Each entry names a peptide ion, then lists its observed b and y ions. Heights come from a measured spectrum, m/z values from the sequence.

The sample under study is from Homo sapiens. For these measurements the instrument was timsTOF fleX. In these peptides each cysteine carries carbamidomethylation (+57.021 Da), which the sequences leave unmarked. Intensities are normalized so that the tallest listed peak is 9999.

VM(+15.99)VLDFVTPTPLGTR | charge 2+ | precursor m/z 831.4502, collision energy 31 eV
247.111 → 4099 b2
346.180 → 9999 b3
459.264 → 7128 b4
543.325 → 6313 y5
574.291 → 6557 b5
721.359 → 4426 b6
741.425 → 3606 y7
820.427 → 4753 b7
842.473 → 6474 y8
921.475 → 5410 b8
941.541 → 5000 y9
1088.610 → 3278 y10
1119.575 → 4179 b10
1203.637 → 5737 y11

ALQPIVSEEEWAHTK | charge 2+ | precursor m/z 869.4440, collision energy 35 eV
313.187 → 9862 b3
385.219 → 9999 y3
410.240 → 8647 b4
622.392 → 9862 b6
771.378 → 7431 y6
1029.464 → 4055 y8
1116.496 → 4323 y9
1215.564 → 5136 y10
1425.701 → 1892 y12

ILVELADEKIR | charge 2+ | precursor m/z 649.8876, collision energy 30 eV
326.244 → 9330 b3
455.286 → 9999 b4
545.341 → 6220 y4
568.370 → 3889 b5
731.405 → 4665 y6
754.435 → 7109 b7
973.531 → 6889 y8